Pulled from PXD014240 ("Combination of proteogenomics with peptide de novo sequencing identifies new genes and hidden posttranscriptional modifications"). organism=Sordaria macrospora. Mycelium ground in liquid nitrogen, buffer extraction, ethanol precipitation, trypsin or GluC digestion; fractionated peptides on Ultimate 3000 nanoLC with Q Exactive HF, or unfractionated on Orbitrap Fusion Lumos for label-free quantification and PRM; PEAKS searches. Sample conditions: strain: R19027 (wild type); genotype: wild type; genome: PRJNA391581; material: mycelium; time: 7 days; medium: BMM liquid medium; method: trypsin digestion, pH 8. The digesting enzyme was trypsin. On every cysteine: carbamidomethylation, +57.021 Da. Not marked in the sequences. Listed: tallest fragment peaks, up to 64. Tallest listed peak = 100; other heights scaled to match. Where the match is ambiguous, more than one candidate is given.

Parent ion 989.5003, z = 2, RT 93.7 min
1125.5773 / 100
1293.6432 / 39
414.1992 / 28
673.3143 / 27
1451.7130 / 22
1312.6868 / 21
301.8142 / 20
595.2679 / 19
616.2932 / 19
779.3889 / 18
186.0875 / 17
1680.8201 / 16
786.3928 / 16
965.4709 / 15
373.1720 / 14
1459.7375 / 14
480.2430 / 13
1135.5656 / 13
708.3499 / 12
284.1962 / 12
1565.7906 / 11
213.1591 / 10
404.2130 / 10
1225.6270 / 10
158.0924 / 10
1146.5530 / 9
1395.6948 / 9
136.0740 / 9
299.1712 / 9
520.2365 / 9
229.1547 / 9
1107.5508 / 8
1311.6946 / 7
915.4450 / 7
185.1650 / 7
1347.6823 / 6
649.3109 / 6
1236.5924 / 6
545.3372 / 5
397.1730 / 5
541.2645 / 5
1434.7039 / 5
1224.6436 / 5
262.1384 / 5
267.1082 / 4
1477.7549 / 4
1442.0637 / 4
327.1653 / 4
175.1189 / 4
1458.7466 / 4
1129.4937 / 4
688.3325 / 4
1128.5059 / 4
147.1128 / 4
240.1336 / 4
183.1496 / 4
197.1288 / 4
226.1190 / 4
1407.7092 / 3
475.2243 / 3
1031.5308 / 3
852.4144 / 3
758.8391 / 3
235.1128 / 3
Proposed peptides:
- NALDLGTGTGLWAIDFADK (45%)
- NAIDLGTGTGLWAIDFADK (45%)
- NAIDIGTGTGLWAIDFADK (10%)
These differ only by I and L, which have the same mass.
Ions assigned (first sequence): 1293.6432 is y12 | 414.1992 is b4 | 1451.7130 is y14 | 595.2679 is y5 | 779.3889 is y7 | 186.0875 is b2 | 965.4709 is y8 | 480.2430 is y4 | 1135.5656 is y10 | 708.3499 is y6 | 158.0924 is a2 | 299.1712 is b3 | 397.1730 is b4-NH3 | 1434.7039 is y14-NH3 | 262.1384 is y2 | 147.1128 is y1
Looks chimeric with: TGVDFFSVPIELGPNGAEK, charge 2, m/z 989.00; its peaks: 373.1720 is b4 | 404.2130 is y4 | 520.2365 is b5 | 1459.7375 is b14